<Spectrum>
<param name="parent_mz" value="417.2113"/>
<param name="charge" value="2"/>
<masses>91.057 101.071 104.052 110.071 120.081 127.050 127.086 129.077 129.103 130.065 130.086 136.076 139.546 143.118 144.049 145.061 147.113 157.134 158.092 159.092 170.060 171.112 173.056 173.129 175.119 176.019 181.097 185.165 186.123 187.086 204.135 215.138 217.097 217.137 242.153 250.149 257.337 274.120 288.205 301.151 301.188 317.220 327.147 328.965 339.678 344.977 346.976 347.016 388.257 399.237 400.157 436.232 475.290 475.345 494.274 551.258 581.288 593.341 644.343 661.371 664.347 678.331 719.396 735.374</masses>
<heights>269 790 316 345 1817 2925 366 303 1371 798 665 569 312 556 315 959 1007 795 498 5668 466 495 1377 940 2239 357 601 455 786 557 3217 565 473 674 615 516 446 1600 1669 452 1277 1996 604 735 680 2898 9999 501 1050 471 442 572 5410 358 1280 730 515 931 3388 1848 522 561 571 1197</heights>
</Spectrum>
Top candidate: GDWSALGK, 99%
Modified residues: none
Calculated mass: 832.4079 Da
Precursor mass error: +0.2 ppm
Bond coverage: 6 of 7
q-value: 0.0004
Protein match: Gap junction alpha-1 protein (GJA1, P17302)
Species: Homo sapiens
Observed mass: 832.408 Da
Matched peaks: {"y1-H2O": 129.103, "y1-NH3": 130.086, "a2": 145.061, "y1": 147.113, "imm. W": 159.092, "b2": 173.056, "y2-H2O": 186.123, "y2": 204.135, "int. ALG": 242.153, "y3": 317.220, "y4": 388.257, "y5": 475.290, "y6-NH3": 644.343, "y6": 661.371}

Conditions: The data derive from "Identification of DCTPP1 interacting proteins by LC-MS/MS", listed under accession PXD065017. organism=Homo sapiens. Proteins were digested with trypsin. The spectra were recorded on Orbitrap Eclipse. Processing: isotope clusters collapsed and converted to charge 1; other peaks left as measured.